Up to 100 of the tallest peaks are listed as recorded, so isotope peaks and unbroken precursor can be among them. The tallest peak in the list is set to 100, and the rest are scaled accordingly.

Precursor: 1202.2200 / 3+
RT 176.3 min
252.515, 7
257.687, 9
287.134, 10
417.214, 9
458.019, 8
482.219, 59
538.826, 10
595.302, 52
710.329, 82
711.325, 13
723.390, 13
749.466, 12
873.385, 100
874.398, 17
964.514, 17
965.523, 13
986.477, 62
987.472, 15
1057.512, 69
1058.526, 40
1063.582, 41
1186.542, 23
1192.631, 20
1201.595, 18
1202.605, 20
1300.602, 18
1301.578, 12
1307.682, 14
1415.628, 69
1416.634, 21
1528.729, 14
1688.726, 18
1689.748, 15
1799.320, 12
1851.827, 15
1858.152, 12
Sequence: NATLSVHQLVENTDETYC[Carbamidomethyl]IDNEALYDIC[Carbamidomethyl]FR selected as M+1
Chance of being right: 0.90
Mods: carbamidomethylation on C18 and carbamidomethylation on C28; Calculated mass: 3602.6294 Da; Intensity explained: 77%; Precursor neutral mass: 3603.638 Da (M+1 peak); Order not fixed by the main ion series: N1-T3, L4-H7, Q8-L9, N12-T16, C28-R30
Marked peaks: y3+ (482.219), y4+ (595.302), y5+ (710.329), y6+ (873.385), y7+ (986.477), y8+ (1057.512), y9+ (1186.542), y10+ (1300.602), y11+ (1415.628), y12+ (1528.729), y13+ (1688.726), y14+ (1851.827), b3+ (287.134), b7+ (723.390), b9+ (964.514), b10+ (1063.582), b11+ (1192.631), b8-H2O++ (417.214), b9+ isotope (965.523), y7+ isotope (987.472), y11+ isotope (1416.634)

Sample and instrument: Sample source (organism): Homo sapiens. The sample: material: cultured cells; medium: RPMI 1640 with 10% fetal calf serum. Fragmentation mode: HCD.